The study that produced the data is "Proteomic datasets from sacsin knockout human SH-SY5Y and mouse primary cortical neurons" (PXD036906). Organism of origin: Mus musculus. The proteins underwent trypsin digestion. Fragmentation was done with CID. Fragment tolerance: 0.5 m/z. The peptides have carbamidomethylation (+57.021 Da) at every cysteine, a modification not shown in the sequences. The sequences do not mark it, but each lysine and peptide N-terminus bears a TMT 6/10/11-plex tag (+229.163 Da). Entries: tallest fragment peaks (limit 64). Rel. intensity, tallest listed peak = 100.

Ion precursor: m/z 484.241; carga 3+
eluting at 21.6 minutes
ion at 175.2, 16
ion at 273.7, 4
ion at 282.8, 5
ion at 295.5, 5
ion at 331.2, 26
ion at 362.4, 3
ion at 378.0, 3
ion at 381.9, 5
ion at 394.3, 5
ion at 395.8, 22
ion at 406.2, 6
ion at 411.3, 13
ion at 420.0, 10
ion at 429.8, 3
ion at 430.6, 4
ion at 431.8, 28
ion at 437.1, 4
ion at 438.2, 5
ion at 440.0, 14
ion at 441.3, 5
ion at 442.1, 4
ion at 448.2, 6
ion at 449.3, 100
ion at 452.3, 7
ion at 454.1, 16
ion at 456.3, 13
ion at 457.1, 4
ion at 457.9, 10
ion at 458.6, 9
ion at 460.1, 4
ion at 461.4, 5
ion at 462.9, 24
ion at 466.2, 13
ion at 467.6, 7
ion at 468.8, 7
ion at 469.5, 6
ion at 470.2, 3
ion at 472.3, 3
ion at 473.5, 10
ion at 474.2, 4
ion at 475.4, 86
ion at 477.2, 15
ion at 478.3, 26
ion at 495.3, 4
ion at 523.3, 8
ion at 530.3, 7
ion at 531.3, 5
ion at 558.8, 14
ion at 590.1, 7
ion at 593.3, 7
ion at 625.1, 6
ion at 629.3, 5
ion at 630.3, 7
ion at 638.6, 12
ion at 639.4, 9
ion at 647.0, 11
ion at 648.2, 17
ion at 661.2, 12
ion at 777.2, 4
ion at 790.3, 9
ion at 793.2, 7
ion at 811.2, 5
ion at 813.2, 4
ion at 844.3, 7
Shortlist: {"CRDEAIAACR": "99%"}
Formula: C54[13C]4H100N19[15N]O19S2; Calculated monoisotopic mass: 1449.7020 Da; Bonds covered: 4 of 9; Species: Mus musculus; Measured neutral mass: 1449.701 Da; Order not shown by the fragments: C1-I6
Assignments: 175.2 (y1); 406.2 (y3); 477.2 (y4); 558.8 (b8(2+)); 460.1 (y4-NH3); 331.2 (y6(2+) or b3(2+)); 395.8 (y7(2+) or b4(2+)); 661.2 (y6 or b3); 790.3 (b4 or y7); 478.3 (precursor-H2O(3+))